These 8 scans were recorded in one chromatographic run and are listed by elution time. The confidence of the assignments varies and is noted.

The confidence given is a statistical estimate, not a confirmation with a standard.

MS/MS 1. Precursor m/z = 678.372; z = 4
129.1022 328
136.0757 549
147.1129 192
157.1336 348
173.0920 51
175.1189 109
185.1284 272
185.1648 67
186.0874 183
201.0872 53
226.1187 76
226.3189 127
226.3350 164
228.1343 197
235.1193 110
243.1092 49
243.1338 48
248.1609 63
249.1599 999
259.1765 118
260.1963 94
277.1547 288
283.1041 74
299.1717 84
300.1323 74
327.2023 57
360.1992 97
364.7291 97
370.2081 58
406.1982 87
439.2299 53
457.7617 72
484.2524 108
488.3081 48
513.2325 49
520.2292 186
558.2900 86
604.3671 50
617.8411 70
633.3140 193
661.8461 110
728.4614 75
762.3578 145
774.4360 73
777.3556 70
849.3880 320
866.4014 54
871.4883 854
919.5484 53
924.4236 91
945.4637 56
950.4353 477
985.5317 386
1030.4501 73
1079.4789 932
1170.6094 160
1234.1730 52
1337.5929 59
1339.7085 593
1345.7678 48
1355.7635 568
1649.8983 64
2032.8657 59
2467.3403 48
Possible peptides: {"DKPHVNVGTIGHVDHGKTTLTAAITK": 0.60, "none of these": 0.40}
Matched peaks:
129.1022 328 y1-H2O
136.0757 549 n/a
147.1129 192 y1
157.1336 348 n/a
173.0920 51 n/a
175.1189 109 n/a
185.1284 272 n/a
185.1648 67 n/a
186.0874 183 n/a
201.0872 53 n/a
226.1187 76 b2-H2O
226.3189 127 n/a
226.3350 164 n/a
228.1343 197 n/a
235.1193 110 n/a
243.1092 49 n/a
243.1338 48 n/a
248.1609 63 y2
249.1599 999 n/a
259.1765 118 n/a
260.1963 94 n/a
277.1547 288 n/a
283.1041 74 n/a
299.1717 84 n/a
300.1323 74 n/a
327.2023 57 n/a
360.1992 97 n/a
364.7291 97 n/a
370.2081 58 n/a
406.1982 87 n/a
439.2299 53 n/a
457.7617 72 n/a
484.2524 108 n/a
488.3081 48 n/a
513.2325 49 n/a
520.2292 186 n/a
558.2900 86 n/a
604.3671 50 y6
617.8411 70 n/a
633.3140 193 n/a
661.8461 110 n/a
728.4614 75 n/a
762.3578 145 n/a
774.4360 73 n/a
777.3556 70 n/a
849.3880 320 n/a
866.4014 54 n/a
871.4883 854 n/a
919.5484 53 y9
924.4236 91 n/a
945.4637 56 n/a
950.4353 477 n/a
985.5317 386 n/a
1030.4501 73 n/a
1079.4789 932 n/a
1170.6094 160 n/a
1234.1730 52 y24++
1337.5929 59 n/a
1339.7085 593 n/a
1345.7678 48 n/a
1355.7635 568 n/a
1649.8983 64 y16
2032.8657 59 n/a
2467.3403 48 y24

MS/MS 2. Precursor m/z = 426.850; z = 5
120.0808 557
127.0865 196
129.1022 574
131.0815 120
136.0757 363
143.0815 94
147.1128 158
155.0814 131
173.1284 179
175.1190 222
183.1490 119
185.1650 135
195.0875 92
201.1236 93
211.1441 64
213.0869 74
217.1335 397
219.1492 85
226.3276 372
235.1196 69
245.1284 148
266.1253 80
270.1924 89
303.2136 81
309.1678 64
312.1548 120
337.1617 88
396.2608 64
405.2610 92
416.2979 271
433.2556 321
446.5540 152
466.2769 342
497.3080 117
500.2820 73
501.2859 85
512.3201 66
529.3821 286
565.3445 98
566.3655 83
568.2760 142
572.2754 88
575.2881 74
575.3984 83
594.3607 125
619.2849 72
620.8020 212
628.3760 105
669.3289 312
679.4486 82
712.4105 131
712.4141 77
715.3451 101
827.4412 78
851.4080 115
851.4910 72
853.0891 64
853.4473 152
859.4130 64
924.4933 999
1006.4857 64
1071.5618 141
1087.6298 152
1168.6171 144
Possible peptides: {"GPLKTPIAAGHPSM[Oxidation]NLLLRK": 0.90}
Elemental formula: C95H164N28O25S
Calculated monoisotopic mass: 2129.2143 Da
Intensity explained: 21%
Order taken from the database: G1-P2, L3-K4, I7-H11, P12-L16
Matched peaks:
120.0808 557 n/a
127.0865 196 a2
129.1022 574 y1-H2O
131.0815 120 n/a
136.0757 363 n/a
143.0815 94 n/a
147.1128 158 y1
155.0814 131 b2
173.1284 179 n/a
175.1190 222 n/a
183.1490 119 n/a
185.1650 135 n/a
195.0875 92 n/a
201.1236 93 n/a
211.1441 64 n/a
213.0869 74 n/a
217.1335 397 n/a
219.1492 85 n/a
226.3276 372 n/a
235.1196 69 n/a
245.1284 148 n/a
266.1253 80 n/a
270.1924 89 n/a
303.2136 81 y2
309.1678 64 n/a
312.1548 120 n/a
337.1617 88 n/a
396.2608 64 b4
405.2610 92 n/a
416.2979 271 y3
433.2556 321 n/a
446.5540 152 n/a
466.2769 342 n/a
497.3080 117 b5
500.2820 73 n/a
501.2859 85 n/a
512.3201 66 n/a
529.3821 286 y4
565.3445 98 n/a
566.3655 83 a6
568.2760 142 n/a
572.2754 88 n/a
575.2881 74 n/a
575.3984 83 n/a
594.3607 125 b6
619.2849 72 n/a
620.8020 212 n/a
628.3760 105 n/a
669.3289 312 n/a
679.4486 82 n/a
712.4105 131 n/a
712.4141 77 n/a
715.3451 101 n/a
827.4412 78 n/a
851.4080 115 n/a
851.4910 72 n/a
853.0891 64 n/a
853.4473 152 n/a
859.4130 64 n/a
924.4933 999 n/a
1006.4857 64 n/a
1071.5618 141 n/a
1087.6298 152 y9
1168.6171 144 n/a

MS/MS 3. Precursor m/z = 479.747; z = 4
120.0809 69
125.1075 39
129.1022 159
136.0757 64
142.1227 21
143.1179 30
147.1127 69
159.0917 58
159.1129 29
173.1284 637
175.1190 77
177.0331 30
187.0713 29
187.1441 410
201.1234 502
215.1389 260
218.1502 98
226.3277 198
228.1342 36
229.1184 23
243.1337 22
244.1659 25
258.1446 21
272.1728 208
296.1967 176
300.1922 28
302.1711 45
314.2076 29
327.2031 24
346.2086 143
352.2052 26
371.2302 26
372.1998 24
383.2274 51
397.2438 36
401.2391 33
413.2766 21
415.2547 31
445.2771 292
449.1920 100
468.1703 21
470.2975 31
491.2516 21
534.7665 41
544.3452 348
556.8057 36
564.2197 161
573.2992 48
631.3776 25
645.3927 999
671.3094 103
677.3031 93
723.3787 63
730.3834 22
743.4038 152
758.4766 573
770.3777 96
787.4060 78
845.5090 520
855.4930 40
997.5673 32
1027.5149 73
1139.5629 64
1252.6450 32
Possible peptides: {"NRTPSDVKELVLDNC[Carbamidomethyl]R": 0.90}
Elemental formula: C78H134N26O28S
Calculated monoisotopic mass: 1914.9582 Da
Intensity explained: 9%
Order taken from the database: N1-T3, P4-D6, K8-E9, L10-V11, N14-C15
Matched peaks:
120.0809 69 n/a
125.1075 39 n/a
129.1022 159 n/a
136.0757 64 n/a
142.1227 21 n/a
143.1179 30 n/a
147.1127 69 n/a
159.0917 58 n/a
159.1129 29 n/a
173.1284 637 n/a
175.1190 77 y1
177.0331 30 n/a
187.0713 29 n/a
187.1441 410 n/a
201.1234 502 n/a
215.1389 260 n/a
218.1502 98 n/a
226.3277 198 n/a
228.1342 36 n/a
229.1184 23 n/a
243.1337 22 n/a
244.1659 25 n/a
258.1446 21 n/a
272.1728 208 n/a
296.1967 176 n/a
300.1922 28 n/a
302.1711 45 n/a
314.2076 29 n/a
327.2031 24 n/a
346.2086 143 n/a
352.2052 26 n/a
371.2302 26 n/a
372.1998 24 b3
383.2274 51 n/a
397.2438 36 n/a
401.2391 33 n/a
413.2766 21 n/a
415.2547 31 n/a
445.2771 292 n/a
449.1920 100 y3
468.1703 21 n/a
470.2975 31 n/a
491.2516 21 n/a
534.7665 41 n/a
544.3452 348 n/a
556.8057 36 n/a
564.2197 161 y4
573.2992 48 n/a
631.3776 25 n/a
645.3927 999 n/a
671.3094 103 b6
677.3031 93 y5
723.3787 63 n/a
730.3834 22 n/a
743.4038 152 n/a
758.4766 573 n/a
770.3777 96 b7
787.4060 78 n/a
845.5090 520 n/a
855.4930 40 n/a
997.5673 32 n/a
1027.5149 73 b9
1139.5629 64 n/a
1252.6450 32 n/a
Probably mixed in: LSITVVQAK, 2+, precursor 479.80. Ions: 147.1127 is y1, 201.1234 is b2, 218.1502 is y2, 314.2076 is b3, 346.2086 is y3, 415.2547 is b4, 445.2771 is y4, 544.3452 is y5, 645.3927 is y6, 758.4766 is y7, 845.5090 is y8

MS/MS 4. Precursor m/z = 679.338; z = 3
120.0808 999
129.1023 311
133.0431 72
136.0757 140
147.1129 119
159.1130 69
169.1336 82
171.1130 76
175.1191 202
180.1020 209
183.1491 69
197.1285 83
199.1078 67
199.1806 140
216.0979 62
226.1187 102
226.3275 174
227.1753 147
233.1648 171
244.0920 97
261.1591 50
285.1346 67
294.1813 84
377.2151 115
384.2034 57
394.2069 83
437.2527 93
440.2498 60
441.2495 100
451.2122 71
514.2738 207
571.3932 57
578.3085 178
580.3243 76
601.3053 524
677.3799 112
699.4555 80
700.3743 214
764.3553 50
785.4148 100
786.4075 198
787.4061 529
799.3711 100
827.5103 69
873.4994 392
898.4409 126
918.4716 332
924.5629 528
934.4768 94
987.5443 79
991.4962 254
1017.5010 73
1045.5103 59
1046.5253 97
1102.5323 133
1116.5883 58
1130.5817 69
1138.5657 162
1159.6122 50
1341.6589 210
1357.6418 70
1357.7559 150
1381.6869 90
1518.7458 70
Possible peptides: {"LFQEHGSVFGFSVSHTTR": 0.99}
Elemental formula: C92H134N26O27
Calculated monoisotopic mass: 2034.9912 Da
Intensity explained: 43%
Order taken from the database: L1-F2, Q3-E4, G6-S7
Matched peaks:
120.0808 999 immonium F
129.1023 311 n/a
133.0431 72 n/a
136.0757 140 n/a
147.1129 119 n/a
159.1130 69 n/a
169.1336 82 n/a
171.1130 76 n/a
175.1191 202 y1
180.1020 209 n/a
183.1491 69 n/a
197.1285 83 n/a
199.1078 67 n/a
199.1806 140 n/a
216.0979 62 n/a
226.1187 102 n/a
226.3275 174 n/a
227.1753 147 n/a
233.1648 171 a2
244.0920 97 n/a
261.1591 50 b2
285.1346 67 n/a
294.1813 84 n/a
377.2151 115 y3
384.2034 57 n/a
394.2069 83 y7++
437.2527 93 n/a
440.2498 60 n/a
441.2495 100 n/a
451.2122 71 n/a
514.2738 207 y4
571.3932 57 n/a
578.3085 178 n/a
580.3243 76 n/a
601.3053 524 y5
677.3799 112 n/a
699.4555 80 n/a
700.3743 214 y6
764.3553 50 n/a
785.4148 100 n/a
786.4075 198 n/a
787.4061 529 y7
799.3711 100 b7
827.5103 69 n/a
873.4994 392 n/a
898.4409 126 b8
918.4716 332 n/a
924.5629 528 n/a
934.4768 94 y8
987.5443 79 n/a
991.4962 254 y9
1017.5010 73 n/a
1045.5103 59 b9
1046.5253 97 n/a
1102.5323 133 b10
1116.5883 58 n/a
1130.5817 69 n/a
1138.5657 162 y10
1159.6122 50 n/a
1341.6589 210 n/a
1357.6418 70 n/a
1357.7559 150 n/a
1381.6869 90 y13
1518.7458 70 y14

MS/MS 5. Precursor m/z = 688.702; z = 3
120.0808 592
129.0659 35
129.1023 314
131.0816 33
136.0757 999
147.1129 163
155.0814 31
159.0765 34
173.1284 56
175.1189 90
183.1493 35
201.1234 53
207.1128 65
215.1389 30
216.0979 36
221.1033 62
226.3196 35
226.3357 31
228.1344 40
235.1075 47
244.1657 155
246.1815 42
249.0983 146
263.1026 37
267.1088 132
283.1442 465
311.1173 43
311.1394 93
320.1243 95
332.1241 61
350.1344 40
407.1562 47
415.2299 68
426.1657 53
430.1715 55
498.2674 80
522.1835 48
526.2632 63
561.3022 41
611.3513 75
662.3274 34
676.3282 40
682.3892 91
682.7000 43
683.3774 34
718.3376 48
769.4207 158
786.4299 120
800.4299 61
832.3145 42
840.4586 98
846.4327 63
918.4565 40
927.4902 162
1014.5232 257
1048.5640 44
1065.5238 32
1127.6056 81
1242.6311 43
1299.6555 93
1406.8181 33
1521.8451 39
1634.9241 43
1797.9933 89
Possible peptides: {"EHYIDLKDRPFFSGLVK": 0.90}
Elemental formula: C97H146N24O26
Calculated monoisotopic mass: 2063.0840 Da
Intensity explained: 42%
Order taken from the database: E1-H2, L6-L15
Matched peaks:
120.0808 592 immonium F
129.0659 35 n/a
129.1023 314 y1-H2O
131.0816 33 n/a
136.0757 999 immonium Y
147.1129 163 y1
155.0814 31 n/a
159.0765 34 n/a
173.1284 56 n/a
175.1189 90 n/a
183.1493 35 n/a
201.1234 53 n/a
207.1128 65 n/a
215.1389 30 n/a
216.0979 36 n/a
221.1033 62 n/a
226.3196 35 n/a
226.3357 31 n/a
228.1344 40 n/a
235.1075 47 n/a
244.1657 155 n/a
246.1815 42 y2
249.0983 146 b2-H2O
263.1026 37 n/a
267.1088 132 b2
283.1442 465 n/a
311.1173 43 n/a
311.1394 93 n/a
320.1243 95 n/a
332.1241 61 n/a
350.1344 40 n/a
407.1562 47 n/a
415.2299 68 n/a
426.1657 53 n/a
430.1715 55 b3
498.2674 80 n/a
522.1835 48 n/a
526.2632 63 n/a
561.3022 41 n/a
611.3513 75 n/a
662.3274 34 n/a
676.3282 40 n/a
682.3892 91 n/a
682.7000 43 p-H2O+++
683.3774 34 n/a
718.3376 48 n/a
769.4207 158 n/a
786.4299 120 n/a
800.4299 61 n/a
832.3145 42 n/a
840.4586 98 n/a
846.4327 63 n/a
918.4565 40 n/a
927.4902 162 n/a
1014.5232 257 n/a
1048.5640 44 n/a
1065.5238 32 n/a
1127.6056 81 n/a
1242.6311 43 n/a
1299.6555 93 n/a
1406.8181 33 y12
1521.8451 39 y13
1634.9241 43 y14
1797.9933 89 y15

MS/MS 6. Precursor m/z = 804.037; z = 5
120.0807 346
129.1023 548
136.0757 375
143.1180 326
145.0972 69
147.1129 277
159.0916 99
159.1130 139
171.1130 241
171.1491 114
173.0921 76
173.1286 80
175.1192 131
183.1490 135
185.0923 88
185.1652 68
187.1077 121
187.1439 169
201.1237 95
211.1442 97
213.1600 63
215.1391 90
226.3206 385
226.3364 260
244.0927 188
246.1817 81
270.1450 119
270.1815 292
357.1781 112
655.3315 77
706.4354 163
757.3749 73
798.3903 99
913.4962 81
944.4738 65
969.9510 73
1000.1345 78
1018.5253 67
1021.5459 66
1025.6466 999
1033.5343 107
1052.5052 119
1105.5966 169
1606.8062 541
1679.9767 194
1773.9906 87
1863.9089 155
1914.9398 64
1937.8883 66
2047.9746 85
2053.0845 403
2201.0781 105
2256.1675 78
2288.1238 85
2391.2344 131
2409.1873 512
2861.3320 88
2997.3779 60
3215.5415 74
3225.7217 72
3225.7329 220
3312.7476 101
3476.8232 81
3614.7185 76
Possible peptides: {"GIVVTAYSPLGSPDRPWAKPEDPSLLEDPRIKEIAAK": 0.60, "none of these": 0.40}
Matched peaks:
120.0807 346 n/a
129.1023 548 y1-H2O
136.0757 375 immonium Y
143.1180 326 a2
145.0972 69 y3++
147.1129 277 y1
159.0916 99 immonium W
159.1130 139 n/a
171.1130 241 b2
171.1491 114 n/a
173.0921 76 n/a
173.1286 80 n/a
175.1192 131 n/a
183.1490 135 n/a
185.0923 88 n/a
185.1652 68 n/a
187.1077 121 n/a
187.1439 169 n/a
201.1237 95 y2-NH3
211.1442 97 n/a
213.1600 63 n/a
215.1391 90 n/a
226.3206 385 n/a
226.3364 260 n/a
244.0927 188 n/a
246.1817 81 n/a
270.1450 119 n/a
270.1815 292 b3
357.1781 112 n/a
655.3315 77 internal PSLLED
706.4354 163 n/a
757.3749 73 n/a
798.3903 99 n/a
913.4962 81 n/a
944.4738 65 n/a
969.9510 73 n/a
1000.1345 78 n/a
1018.5253 67 n/a
1021.5459 66 n/a
1025.6466 999 y9
1033.5343 107 n/a
1052.5052 119 n/a
1105.5966 169 n/a
1606.8062 541 n/a
1679.9767 194 y15
1773.9906 87 n/a
1863.9089 155 n/a
1914.9398 64 n/a
1937.8883 66 n/a
2047.9746 85 n/a
2053.0845 403 n/a
2201.0781 105 n/a
2256.1675 78 n/a
2288.1238 85 n/a
2391.2344 131 n/a
2409.1873 512 n/a
2861.3320 88 n/a
2997.3779 60 n/a
3215.5415 74 n/a
3225.7217 72 y29
3225.7329 220 n/a
3312.7476 101 y30
3476.8232 81 n/a
3614.7185 76 n/a

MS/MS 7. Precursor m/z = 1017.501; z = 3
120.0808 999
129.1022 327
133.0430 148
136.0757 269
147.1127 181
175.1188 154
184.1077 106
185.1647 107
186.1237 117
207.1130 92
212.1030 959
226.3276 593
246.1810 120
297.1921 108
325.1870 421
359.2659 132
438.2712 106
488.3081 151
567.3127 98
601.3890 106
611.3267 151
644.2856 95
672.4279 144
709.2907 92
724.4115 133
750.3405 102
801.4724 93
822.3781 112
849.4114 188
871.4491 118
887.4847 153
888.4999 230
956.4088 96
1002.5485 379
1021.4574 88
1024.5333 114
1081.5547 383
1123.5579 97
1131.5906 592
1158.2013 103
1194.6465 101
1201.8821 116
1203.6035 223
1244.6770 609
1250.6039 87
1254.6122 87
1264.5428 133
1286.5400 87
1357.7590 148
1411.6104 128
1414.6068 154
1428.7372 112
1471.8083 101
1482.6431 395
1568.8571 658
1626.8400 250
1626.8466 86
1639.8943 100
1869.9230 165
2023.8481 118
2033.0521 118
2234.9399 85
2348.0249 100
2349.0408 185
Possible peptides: {"YGKDATNVGDEGGFAPNILENSEALELVK": 0.99}
Elemental formula: C133H208N34O48
Calculated monoisotopic mass: 3049.4880 Da
Intensity explained: 62%
Order taken from the database: Y1-N7, G9-D10, E11-G13
Matched peaks:
120.0808 999 immonium F
129.1022 327 y1-H2O
133.0430 148 n/a
136.0757 269 immonium Y
147.1127 181 y1
175.1188 154 n/a
184.1077 106 internal PN-CO
185.1647 107 n/a
186.1237 117 internal GK
207.1130 92 n/a
212.1030 959 internal PN
226.3276 593 n/a
246.1810 120 y2
297.1921 108 n/a
325.1870 421 internal PNI
359.2659 132 y3
438.2712 106 internal PNIL
488.3081 151 y4
567.3127 98 internal PNILE
601.3890 106 y5
611.3267 151 n/a
644.2856 95 n/a
672.4279 144 y6
709.2907 92 n/a
724.4115 133 n/a
750.3405 102 b7
801.4724 93 y7
822.3781 112 n/a
849.4114 188 b8
871.4491 118 n/a
887.4847 153 n/a
888.4999 230 y8
956.4088 96 n/a
1002.5485 379 y9
1021.4574 88 b10
1024.5333 114 n/a
1081.5547 383 n/a
1123.5579 97 n/a
1131.5906 592 y10
1158.2013 103 n/a
1194.6465 101 n/a
1201.8821 116 n/a
1203.6035 223 n/a
1244.6770 609 y11
1250.6039 87 n/a
1254.6122 87 n/a
1264.5428 133 b13
1286.5400 87 n/a
1357.7590 148 y12
1411.6104 128 b14
1414.6068 154 n/a
1428.7372 112 n/a
1471.8083 101 y13
1482.6431 395 b15
1568.8571 658 y14
1626.8400 250 n/a
1626.8466 86 n/a
1639.8943 100 y15
1869.9230 165 n/a
2023.8481 118 n/a
2033.0521 118 n/a
2234.9399 85 n/a
2348.0249 100 n/a
2349.0408 185 n/a

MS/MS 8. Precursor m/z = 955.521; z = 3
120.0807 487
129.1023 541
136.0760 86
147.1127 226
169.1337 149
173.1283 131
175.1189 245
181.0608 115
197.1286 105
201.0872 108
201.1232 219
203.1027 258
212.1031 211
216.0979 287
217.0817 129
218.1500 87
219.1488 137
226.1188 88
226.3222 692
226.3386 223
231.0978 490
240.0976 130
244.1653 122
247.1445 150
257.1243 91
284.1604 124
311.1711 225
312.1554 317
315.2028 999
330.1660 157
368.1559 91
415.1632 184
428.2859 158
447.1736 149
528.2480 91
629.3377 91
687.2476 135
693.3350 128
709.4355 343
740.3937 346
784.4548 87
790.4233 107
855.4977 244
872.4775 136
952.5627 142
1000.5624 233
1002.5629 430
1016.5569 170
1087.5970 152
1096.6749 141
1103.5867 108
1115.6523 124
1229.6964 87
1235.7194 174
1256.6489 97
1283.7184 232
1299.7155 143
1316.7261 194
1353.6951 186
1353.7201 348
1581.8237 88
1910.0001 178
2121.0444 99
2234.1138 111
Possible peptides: {"VFSPNVVNLTLVDLPGMTKVPVGDQPK": 0.90}
Elemental formula: C130H214N32O38S
Calculated monoisotopic mass: 2863.5518 Da
Intensity explained: 19%
Order taken from the database: V1-F2, S3-V12, D13-L14, P15-V20, P21-Q25
Matched peaks:
120.0807 487 immonium F
129.1023 541 y1-H2O
136.0760 86 n/a
147.1127 226 y1
169.1337 149 n/a
173.1283 131 n/a
175.1189 245 n/a
181.0608 115 n/a
197.1286 105 n/a
201.0872 108 n/a
201.1232 219 n/a
203.1027 258 n/a
212.1031 211 n/a
216.0979 287 n/a
217.0817 129 n/a
218.1500 87 n/a
219.1488 137 a2
226.1188 88 n/a
226.3222 692 n/a
226.3386 223 n/a
231.0978 490 n/a
240.0976 130 n/a
244.1653 122 y2
247.1445 150 b2
257.1243 91 n/a
284.1604 124 n/a
311.1711 225 n/a
312.1554 317 n/a
315.2028 999 n/a
330.1660 157 n/a
368.1559 91 n/a
415.1632 184 n/a
428.2859 158 n/a
447.1736 149 n/a
528.2480 91 b5-NH3
629.3377 91 n/a
687.2476 135 n/a
693.3350 128 n/a
709.4355 343 n/a
740.3937 346 y7
784.4548 87 n/a
790.4233 107 n/a
855.4977 244 n/a
872.4775 136 n/a
952.5627 142 n/a
1000.5624 233 n/a
1002.5629 430 n/a
1016.5569 170 n/a
1087.5970 152 n/a
1096.6749 141 n/a
1103.5867 108 n/a
1115.6523 124 n/a
1229.6964 87 n/a
1235.7194 174 n/a
1256.6489 97 n/a
1283.7184 232 n/a
1299.7155 143 n/a
1316.7261 194 n/a
1353.6951 186 n/a
1353.7201 348 y13
1581.8237 88 y15
1910.0001 178 n/a
2121.0444 99 n/a
2234.1138 111 n/a
Probably mixed in: TETDFSNLFAQDLLPAK, 2+, precursor 955.47. Ions: 218.1500 is y2, 231.0978 is b2, 315.2028 is y3, 428.2859 is y4, 447.1736 is b4, 784.4548 is y7, 855.4977 is y8, 1002.5629 is y9, 1115.6523 is y10, 1316.7261 is y12

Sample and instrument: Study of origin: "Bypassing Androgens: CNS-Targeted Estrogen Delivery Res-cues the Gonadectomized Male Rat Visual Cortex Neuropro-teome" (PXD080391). The sample was obtained from Rattus norvegicus. Sample details: strain: Brown Norway; material: visual cortex; treatment: orchiectomy. The proteins had been digested by trypsin. Spectrometer: Orbitrap Exploris 480.